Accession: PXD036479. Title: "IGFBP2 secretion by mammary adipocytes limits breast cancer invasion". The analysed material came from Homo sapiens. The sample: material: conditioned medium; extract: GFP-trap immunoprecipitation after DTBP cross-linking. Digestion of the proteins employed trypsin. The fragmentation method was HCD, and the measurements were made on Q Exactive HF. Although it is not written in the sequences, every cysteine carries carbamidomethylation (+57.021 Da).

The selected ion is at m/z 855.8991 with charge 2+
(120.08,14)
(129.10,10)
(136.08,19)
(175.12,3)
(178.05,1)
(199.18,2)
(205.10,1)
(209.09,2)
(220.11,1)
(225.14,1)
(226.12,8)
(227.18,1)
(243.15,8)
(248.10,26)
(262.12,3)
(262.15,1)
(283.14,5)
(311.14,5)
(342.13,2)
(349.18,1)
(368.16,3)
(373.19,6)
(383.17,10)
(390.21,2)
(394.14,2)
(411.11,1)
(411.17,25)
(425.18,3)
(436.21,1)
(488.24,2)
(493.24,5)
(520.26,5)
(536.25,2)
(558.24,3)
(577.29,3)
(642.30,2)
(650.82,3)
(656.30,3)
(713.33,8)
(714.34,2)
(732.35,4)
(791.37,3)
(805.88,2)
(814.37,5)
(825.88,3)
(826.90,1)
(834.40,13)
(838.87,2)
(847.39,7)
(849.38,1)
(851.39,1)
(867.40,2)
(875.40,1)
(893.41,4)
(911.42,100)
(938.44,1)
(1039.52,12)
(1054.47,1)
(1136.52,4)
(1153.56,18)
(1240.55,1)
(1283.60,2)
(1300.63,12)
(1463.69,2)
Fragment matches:
  175.12 y1
  262.15 y2
  349.18 y3
  436.21 y4
  493.24 y5
  656.30 y6
  814.37 y8
  911.42 y9
  1039.52 y10
  520.26 y10(2+)
  1153.56 y11
  577.29 y11(2+)
  1300.63 y12
  650.82 y12(2+)
  1463.69 y13
  732.35 y13(2+)
  805.88 y14(2+)
  248.10 b2
  411.17 b3
  558.24 b4
  893.41 y9-H2O
  1283.60 y12-NH3
  642.30 y12-NH3(2+)
  220.11 a2
  383.17 a3
  847.39 parent-NH3(2+)
  243.15 internal-NK
  262.12 internal-FN
  283.14 internal-FY-CO
  311.14 internal-FY
  390.21 internal-FNK
  425.18 internal-YFN
  120.08 immonium F
  136.08 immonium Y
Suggested sequence: [+43.0058]-GFYFNKPTGYGSSSR
Posterior probability: 0.90
Alternative assignments: none in contention
Chemical formula: C77H107N21O24; Theoretical neutral mass: 1709.7798 Da; Error: +2.3 ppm; Intensity explained: 78%; Bond coverage: 13 of 14; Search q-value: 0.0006; From protein: Insulin-like growth factor 1 (IGF1, P05019); Position in protein: 70-84